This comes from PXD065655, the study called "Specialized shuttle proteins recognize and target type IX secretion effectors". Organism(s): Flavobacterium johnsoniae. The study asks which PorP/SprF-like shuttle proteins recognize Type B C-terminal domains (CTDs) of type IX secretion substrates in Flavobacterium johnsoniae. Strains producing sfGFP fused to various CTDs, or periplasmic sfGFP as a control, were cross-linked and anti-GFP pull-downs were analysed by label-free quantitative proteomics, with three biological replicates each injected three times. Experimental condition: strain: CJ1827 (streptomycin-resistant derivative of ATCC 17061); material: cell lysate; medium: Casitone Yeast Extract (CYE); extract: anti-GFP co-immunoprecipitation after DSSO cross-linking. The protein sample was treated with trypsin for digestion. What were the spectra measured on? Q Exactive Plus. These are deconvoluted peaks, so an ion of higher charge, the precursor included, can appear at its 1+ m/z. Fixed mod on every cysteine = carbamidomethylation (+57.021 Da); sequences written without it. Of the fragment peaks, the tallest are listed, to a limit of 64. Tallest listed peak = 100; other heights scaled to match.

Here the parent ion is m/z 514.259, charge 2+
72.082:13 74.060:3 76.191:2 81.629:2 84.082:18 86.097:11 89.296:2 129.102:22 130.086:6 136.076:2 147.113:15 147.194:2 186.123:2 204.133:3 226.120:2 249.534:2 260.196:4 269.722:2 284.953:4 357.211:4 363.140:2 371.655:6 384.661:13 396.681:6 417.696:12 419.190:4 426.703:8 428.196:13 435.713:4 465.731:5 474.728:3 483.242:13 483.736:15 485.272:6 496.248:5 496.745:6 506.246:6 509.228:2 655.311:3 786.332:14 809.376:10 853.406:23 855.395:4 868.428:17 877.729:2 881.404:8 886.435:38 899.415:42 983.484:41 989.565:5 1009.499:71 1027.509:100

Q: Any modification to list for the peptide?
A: Yes. What should be reported: deamidation on N3.

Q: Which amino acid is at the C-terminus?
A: Lysine, i.e. K.

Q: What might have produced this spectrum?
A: {"KIN(+0.98)FDFDK": "firm, 98%"}

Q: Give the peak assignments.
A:
* 1027.509 = prec
* 899.415 = y7
* 853.406 = a7
* 129.102 = y1-H2O
* 84.082 = immonium K-NH3
* 147.113 = y1
* 786.332 = y6
* 384.661 = y6-H2O^2
* 86.097 = immonium L/I
* 881.404 = b7
* 130.086 = y1-NH3
* 357.211 = b3

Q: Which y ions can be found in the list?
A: y1, y6 and y7.

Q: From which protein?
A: DUF6734 domain-containing protein (Fjoh_3163, A5FF38), residues 106 to 113.